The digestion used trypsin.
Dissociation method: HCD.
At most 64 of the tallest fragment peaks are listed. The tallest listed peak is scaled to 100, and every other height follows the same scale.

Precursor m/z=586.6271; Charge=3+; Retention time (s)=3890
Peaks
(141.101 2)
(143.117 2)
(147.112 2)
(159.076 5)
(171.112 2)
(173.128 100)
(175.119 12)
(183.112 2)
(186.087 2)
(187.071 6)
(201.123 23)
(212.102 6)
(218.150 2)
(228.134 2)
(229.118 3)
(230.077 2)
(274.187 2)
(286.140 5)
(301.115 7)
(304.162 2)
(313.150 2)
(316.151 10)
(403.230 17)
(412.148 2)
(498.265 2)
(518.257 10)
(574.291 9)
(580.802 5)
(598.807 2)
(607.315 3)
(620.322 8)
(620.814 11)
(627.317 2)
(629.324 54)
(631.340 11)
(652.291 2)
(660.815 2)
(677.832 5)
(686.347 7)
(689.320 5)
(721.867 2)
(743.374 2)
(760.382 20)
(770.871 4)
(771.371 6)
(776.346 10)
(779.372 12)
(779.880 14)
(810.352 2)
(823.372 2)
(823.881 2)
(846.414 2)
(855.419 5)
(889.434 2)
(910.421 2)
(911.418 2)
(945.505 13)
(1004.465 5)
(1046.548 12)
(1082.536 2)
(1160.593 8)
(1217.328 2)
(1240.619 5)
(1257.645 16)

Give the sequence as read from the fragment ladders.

Since the precursor at m/z 586.6271 has charge 3+, its neutral mass is 1756.859 Da.

Take water plus a proton (19.018) as the start and read the y series from the C-terminus:
y1 175.119: +156.101 = R
y2 304.162: +129.043 = E
y3 403.230: +99.068 = V
y4 518.257: +115.027 = D
y5 631.340: +113.083 = L/I
y6 760.382: +129.042 = E
y7 945.505: +185.123 = K(+57.02)
y8 1046.548: +101.043 = T
y9 1160.593: +114.045 = N
y10 1257.645: +97.052 = P
MH+ - last y ion: 500.22 = a gap, left open

Reading the b ions from the N-terminus, with a proton (1.007) as the start:
b2 201.123: +200.116 = a gap that fits L/I + S, or T + V (order open)
b3 316.151: +115.028 = D
b(n) 1240.619: +924.468 = a gap, left open

Between the cleavages of b 316.151 and y 1257.645, by the precursor mass: 185.08 = a gap that fits A + N, or G + Q (order open)

Combined: <gap 200.116>D<gap 185.08>PNTK(cam)ELDVER. These steps give only the mass of each gap. Mass does not tell L from I, so L stands for either.

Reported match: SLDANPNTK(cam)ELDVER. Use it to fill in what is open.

Gap 200.116 -> SL (200.116)
Gap 185.08 -> AN (185.080)
Peptide mass: 1756.859 Da (calculated).

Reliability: high, 90%
Fragment annotation:
  159.08 internal-DA-28
  173.13 a2
  175.12 y1
  183.11 b2-18
  186.09 internal-AN
  187.07 internal-DA
  201.12 b2
  212.10 internal-NP
  229.12 internal-LD
  301.12 internal-DAN
  304.16 y2
  313.15 internal-PNT
  316.15 b3
  403.23 y3
  498.27 internal-PNTK(cam)
  518.26 y4
  580.80 y9^2+
  620.32 y10-18^2+
  620.81 b11^2+
  629.32 y10^2+
  631.34 y5
  677.83 y11-17^2+
  686.35 y11^2+
  721.87 y12^2+
  760.38 y6
  770.87 y13-17^2+
  771.37 y13-17^2+ M+1
  779.37 y13^2+
  779.88 y13^2+ M+1
  945.51 y7
  1046.55 y8
  1160.59 y9
  1240.62 b11
  1257.65 y10